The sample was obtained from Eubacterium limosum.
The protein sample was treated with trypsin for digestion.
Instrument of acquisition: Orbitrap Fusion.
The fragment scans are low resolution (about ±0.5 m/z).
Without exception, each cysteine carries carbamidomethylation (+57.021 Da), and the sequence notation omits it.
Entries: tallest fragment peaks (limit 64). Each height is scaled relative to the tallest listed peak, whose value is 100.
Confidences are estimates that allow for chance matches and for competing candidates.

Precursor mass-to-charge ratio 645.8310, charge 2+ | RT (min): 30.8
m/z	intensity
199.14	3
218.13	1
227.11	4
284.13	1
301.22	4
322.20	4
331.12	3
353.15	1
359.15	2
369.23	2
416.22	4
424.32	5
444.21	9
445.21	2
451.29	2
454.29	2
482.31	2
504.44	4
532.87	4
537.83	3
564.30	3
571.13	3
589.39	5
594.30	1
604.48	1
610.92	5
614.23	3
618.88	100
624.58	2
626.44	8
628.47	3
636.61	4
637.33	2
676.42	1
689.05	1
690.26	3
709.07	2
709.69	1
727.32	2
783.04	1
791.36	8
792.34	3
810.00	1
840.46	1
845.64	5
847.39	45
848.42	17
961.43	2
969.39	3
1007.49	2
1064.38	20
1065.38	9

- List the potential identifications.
  LLGCPGELEFR
Estimated confidence: 99%

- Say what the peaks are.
  y7 at 847.39 | y9 at 1064.38 | y7 13C at 848.42 | b4 at 444.21 | y9 13C at 1065.38 | y7++ at 424.32 | y10++ at 589.39 | y8++ at 504.44 | b2 at 227.11 | y2 at 322.20 | a4 at 416.22 | y9++ at 532.87 | y4 at 564.30 | a2 at 199.14 | b9 at 969.39 | b4 13C at 445.21 | b7 at 727.32